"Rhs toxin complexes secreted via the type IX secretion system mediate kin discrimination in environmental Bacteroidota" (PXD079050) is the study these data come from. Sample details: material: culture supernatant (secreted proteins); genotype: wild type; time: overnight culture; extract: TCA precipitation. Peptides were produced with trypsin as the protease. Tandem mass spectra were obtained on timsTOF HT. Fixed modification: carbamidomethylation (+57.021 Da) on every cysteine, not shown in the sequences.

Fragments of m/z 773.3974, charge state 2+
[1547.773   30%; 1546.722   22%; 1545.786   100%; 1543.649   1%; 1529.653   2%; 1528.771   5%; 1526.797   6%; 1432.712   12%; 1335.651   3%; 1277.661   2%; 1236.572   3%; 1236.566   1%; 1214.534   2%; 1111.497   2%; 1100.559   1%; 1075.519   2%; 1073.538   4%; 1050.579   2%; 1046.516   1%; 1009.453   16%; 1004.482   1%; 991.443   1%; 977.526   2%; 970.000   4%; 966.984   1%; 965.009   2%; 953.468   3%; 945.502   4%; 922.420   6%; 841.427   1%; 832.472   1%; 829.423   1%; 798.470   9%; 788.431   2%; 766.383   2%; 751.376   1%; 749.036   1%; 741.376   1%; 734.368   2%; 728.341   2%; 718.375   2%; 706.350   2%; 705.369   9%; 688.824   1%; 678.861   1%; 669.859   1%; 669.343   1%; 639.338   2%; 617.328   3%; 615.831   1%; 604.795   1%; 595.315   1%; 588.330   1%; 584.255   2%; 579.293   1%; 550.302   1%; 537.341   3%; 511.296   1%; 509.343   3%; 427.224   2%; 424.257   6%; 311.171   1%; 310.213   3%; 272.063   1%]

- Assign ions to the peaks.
  705.369 y7
922.420 y9 +GC
1009.453 y10 +S
1236.572 y12 +NI
1335.651 y13 +V
1432.712 y14 +P
310.213 b3 +IPV
424.257 b4 +N
537.341 b5 +I
841.427 b8 +SGC
991.443 y10-H2O
509.343 a5
1545.786 precursor

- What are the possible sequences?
  IPVNISGCPGGFTAR
Confidence in the match: high

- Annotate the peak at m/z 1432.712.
  For m/z 1432.712, the assignment is y14: the last 14 residues (PVNISGCPGGFTAR), charge 1+.